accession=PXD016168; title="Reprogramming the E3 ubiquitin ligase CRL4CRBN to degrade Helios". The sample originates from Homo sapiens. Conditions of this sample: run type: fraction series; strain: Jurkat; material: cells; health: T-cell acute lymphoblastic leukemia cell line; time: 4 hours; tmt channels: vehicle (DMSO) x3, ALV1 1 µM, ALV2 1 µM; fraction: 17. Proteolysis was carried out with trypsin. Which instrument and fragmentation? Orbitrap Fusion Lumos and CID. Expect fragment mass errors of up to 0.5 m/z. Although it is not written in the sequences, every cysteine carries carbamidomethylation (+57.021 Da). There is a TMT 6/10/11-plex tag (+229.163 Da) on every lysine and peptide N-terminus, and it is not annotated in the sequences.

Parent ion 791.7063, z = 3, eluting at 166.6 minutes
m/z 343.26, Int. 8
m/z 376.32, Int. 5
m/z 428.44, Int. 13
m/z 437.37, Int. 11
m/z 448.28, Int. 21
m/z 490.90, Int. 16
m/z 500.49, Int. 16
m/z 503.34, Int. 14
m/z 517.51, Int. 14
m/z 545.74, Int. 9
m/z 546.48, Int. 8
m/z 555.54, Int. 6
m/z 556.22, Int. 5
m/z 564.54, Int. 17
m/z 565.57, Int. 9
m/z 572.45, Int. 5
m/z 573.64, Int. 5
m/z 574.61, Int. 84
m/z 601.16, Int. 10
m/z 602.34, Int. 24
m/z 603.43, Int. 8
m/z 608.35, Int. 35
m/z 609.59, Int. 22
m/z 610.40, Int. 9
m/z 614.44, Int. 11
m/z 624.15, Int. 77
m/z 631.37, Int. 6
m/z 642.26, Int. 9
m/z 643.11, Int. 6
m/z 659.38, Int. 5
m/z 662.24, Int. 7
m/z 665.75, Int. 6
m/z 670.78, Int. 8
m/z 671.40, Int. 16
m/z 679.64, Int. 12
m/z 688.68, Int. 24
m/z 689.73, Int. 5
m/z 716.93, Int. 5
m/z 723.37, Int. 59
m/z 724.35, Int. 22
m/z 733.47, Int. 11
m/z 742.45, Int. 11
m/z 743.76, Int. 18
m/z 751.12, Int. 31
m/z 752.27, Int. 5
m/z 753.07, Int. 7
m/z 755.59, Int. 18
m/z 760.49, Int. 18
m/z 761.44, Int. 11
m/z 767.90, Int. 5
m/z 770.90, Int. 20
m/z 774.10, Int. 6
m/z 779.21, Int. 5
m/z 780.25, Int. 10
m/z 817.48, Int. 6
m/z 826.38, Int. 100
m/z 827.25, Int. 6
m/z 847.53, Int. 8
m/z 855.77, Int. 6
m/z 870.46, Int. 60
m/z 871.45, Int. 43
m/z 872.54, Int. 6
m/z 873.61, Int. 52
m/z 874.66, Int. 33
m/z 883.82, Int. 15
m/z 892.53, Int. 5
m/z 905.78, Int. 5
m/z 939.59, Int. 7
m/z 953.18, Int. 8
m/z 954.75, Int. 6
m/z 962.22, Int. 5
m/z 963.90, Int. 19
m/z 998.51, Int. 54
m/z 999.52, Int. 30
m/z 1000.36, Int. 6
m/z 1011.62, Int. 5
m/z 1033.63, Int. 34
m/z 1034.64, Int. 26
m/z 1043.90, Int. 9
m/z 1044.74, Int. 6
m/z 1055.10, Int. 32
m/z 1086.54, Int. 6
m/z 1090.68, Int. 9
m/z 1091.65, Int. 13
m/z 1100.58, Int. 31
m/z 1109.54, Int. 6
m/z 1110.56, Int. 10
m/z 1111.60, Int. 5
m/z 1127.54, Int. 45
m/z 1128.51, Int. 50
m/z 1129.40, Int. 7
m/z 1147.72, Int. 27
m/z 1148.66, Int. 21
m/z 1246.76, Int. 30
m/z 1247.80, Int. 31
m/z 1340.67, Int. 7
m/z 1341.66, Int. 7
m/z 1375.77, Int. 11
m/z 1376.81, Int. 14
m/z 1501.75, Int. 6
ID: LCVGTLCGGVEQFDCCLR
Probability: 99%
Could also be: n/a
Modified residues: only the fixed ones | Elemental formula: C95[13C]4H162N27[15N]O31S4 | Precursor mass error: +0.9 ppm | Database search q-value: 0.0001 | Protein match: Intraflagellar transport protein 172 homolog (IFT172, Q9UG01) | Protein positions: 301-318 | Neutral mass: 2372.097 Da
Peaks accounted for: 448.28 y3 | 608.35 y4 | 723.37 y5 | 870.46 y6 | 998.51 y7 | 1127.54 y8 | 564.54 y8^2 | 642.26 y10^2 | 1340.67 y11 | 670.78 y11^2 | 751.12 y12^2 | 343.26 b1 | 503.34 b2 | 602.34 b3 | 659.38 b4 | 760.49 b5 | 873.61 b6 | 437.37 b6^2 | 1033.63 b7 | 517.51 b7^2 | 1090.68 b8 | 1147.72 b9 | 574.61 b9^2 | 1246.76 b10 | 624.15 b10^2 | 1375.77 b11 | 688.68 b11^2 | 826.38 b13^2 | 883.82 b14^2 | 963.90 b15^2 | 1043.90 b16^2 | 1109.54 y8-H2O | 1110.56 y8-NH3 | 679.64 b11-H2O^2 | 603.43 b3+i | 724.35 y5+i | 761.44 b5+i | 871.45 y6+i | 874.66 b6+i | 999.52 y7+i | 1034.64 b7+i | 1111.60 y8-NH3+i | 1148.66 b9+i